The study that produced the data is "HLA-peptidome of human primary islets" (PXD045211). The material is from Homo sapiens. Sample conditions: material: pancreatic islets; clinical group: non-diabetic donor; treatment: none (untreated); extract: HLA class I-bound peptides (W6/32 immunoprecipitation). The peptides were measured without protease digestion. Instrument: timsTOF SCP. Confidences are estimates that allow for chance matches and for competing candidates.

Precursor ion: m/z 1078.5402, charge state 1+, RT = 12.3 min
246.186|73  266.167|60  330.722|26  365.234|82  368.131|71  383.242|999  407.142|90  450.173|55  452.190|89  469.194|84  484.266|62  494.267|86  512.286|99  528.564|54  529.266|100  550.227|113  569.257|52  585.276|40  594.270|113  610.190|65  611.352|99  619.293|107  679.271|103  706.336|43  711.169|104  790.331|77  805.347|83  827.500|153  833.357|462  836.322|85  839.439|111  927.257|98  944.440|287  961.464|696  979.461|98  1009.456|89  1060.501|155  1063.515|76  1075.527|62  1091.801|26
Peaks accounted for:
ion	m/z
y2 +KV	246.19
y3 +H	383.24
y4 +E	512.29
y5 +V	611.35
y7 +NN	839.44
b7	833.36
b8 +K	961.46
y3-H2O	365.23
y4-H2O	494.27
b4-H2O	450.17
b5-NH3	550.23
b6-NH3	679.27
b8-NH3	944.44
HK internal	266.17
Hits: {"[Gln->pyro-Glu]-QQNNVEHKV": 0.99}
Mods: cyclisation to pyroglutamate on the N-terminus
Molecular formula: C45H71N15O16
Precursor error: +11.7 ppm
Explained intensity: 61%
Cleavages seen: 6 of 8
Protein match: Small ribosomal subunit protein eS7 (RPS7, P62081)
Position in protein: 162-170
Species: Homo sapiens
Stretches of unproven order: Q1-Q2